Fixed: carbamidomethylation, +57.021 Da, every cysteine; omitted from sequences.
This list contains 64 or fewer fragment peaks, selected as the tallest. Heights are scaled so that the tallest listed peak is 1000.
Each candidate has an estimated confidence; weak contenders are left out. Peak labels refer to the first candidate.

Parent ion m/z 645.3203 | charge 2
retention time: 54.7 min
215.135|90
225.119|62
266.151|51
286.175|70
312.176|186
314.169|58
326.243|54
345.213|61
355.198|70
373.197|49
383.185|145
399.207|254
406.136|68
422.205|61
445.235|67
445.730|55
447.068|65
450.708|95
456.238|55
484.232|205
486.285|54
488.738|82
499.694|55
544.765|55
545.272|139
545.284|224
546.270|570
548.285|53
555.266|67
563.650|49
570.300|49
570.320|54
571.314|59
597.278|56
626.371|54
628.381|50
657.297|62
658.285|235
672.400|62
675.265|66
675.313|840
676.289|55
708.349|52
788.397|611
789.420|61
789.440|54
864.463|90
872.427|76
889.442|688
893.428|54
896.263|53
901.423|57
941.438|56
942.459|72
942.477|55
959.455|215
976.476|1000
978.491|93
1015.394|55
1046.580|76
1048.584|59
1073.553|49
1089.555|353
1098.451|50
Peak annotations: 215.135 internal TI, 286.175 a3, 312.176 y2, 314.169 b3, 383.185 b4-H2O, 399.207 y3, 445.235 y7^2+, 484.232 b5-H2O, 488.738 y8^2+, 545.284 y9^2+, 546.270 y4, 657.297 y5-H2O, 658.285 y5-NH3, 675.313 y5, 788.397 y6, 872.427 y7-NH3, 889.442 y7, 959.455 y8-NH3, 976.476 y8, 1089.555 y9
What it could be:
- AELSTIEFSHR [0.99]
Modifications: none
Monoisotopic mass: 1288.6412 Da
Cleavages seen: 8 of 10
Precursor neutral mass: 1288.626 Da
Peptide ends: one end was not made by the enzyme

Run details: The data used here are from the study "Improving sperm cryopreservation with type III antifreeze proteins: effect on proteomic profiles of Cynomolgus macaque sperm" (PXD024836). Conditions of this sample: organism: Macaca fascicularis; material: sperm. Protease for the digest: trypsin. Mass spectrometer: timsTOF Pro.